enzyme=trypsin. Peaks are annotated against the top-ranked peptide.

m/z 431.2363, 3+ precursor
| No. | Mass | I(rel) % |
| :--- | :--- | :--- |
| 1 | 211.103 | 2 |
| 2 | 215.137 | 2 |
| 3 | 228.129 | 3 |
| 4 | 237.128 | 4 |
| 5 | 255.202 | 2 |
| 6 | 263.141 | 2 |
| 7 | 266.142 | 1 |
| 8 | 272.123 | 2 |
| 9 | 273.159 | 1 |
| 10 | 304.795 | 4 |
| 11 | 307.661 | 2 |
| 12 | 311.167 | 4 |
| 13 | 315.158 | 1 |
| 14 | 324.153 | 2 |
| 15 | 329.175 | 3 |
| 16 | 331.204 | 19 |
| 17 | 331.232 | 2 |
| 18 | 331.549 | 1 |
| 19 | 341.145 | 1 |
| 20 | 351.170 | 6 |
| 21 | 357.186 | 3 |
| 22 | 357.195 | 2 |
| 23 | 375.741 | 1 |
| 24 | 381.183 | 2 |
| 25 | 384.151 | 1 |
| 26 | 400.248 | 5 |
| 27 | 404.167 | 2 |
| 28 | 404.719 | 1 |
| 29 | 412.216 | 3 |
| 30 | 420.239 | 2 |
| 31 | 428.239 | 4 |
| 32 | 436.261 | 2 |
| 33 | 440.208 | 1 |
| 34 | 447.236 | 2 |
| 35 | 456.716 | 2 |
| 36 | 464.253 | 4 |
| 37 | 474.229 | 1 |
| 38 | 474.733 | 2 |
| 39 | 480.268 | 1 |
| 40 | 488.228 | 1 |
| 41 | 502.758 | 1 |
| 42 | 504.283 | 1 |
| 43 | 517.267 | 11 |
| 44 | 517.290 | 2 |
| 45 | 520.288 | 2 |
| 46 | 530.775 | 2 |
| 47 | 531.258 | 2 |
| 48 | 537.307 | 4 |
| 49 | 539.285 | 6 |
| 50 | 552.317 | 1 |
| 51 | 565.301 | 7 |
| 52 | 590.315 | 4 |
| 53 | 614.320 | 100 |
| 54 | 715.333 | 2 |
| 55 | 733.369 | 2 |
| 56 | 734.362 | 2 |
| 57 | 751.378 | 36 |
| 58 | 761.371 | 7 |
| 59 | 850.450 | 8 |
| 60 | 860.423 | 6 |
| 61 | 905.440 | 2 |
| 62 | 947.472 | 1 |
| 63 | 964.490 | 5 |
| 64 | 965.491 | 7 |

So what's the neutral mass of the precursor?
(m/z − 1.00728) × 3 = 1290.687 Da.

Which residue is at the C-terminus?
Arginine (R).

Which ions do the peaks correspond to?
b2 (215.137); int DGV (272.123); y6^2 (307.661); y3 (331.204); int PADGV (440.208); int LNVH (464.253); y9-NH3^2 (474.229); y5 (517.267); y10-NH3^2 (530.775); y10^2 (539.285); y6 (614.320); y7-H2O (733.369); y7-NH3 (734.362); y7 (751.378); y8 (850.450); y9-NH3 (947.472); y9 (964.490)

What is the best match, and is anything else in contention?
1. ITLNVHPADGVR	confident, 99%